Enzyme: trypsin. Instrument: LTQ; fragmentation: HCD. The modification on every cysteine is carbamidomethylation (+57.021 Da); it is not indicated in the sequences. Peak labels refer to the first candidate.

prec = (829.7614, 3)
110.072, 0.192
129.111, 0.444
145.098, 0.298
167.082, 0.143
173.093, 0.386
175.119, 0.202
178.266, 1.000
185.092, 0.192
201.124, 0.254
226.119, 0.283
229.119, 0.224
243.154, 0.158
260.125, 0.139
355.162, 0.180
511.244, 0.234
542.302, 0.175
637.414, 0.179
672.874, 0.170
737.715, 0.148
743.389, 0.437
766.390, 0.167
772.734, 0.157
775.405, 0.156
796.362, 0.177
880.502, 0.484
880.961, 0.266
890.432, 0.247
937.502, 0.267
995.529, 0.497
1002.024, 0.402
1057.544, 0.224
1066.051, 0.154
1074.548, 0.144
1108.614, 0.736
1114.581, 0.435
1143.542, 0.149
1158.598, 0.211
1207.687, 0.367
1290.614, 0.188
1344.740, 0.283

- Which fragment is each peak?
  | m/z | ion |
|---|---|
| 175.119 | y1 |
| 637.414 | y5 |
| 880.502 | y8 |
| 995.529 | y9 |
| 1108.614 | y10 |
| 1207.687 | y11 |
| 1344.740 | y12 |
| 672.874 | y12(2+) |
| 880.961 | y16(2+) |
| 937.502 | y17(2+) |
| 1002.024 | y18(2+) |
| 1066.051 | y19(2+) |
| 1114.581 | y20(2+) |
| 743.389 | y20(3+) |
| 173.093 | b2 |
| 260.125 | b3 |
| 1143.542 | b11 |
| 1057.544 | y19-17(2+) |
| 145.098 | a2 |
| 167.082 | SP-18 internal |
| 185.092 | SP internal |
| 201.124 | LD-28 internal |
| 226.119 | PQ internal |
| 229.119 | LD internal |
| 355.162 | PQE internal |
| 110.072 | immonium H |

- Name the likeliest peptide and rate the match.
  {"TASPQELDAMVHVLDGADILVHR": 0.99}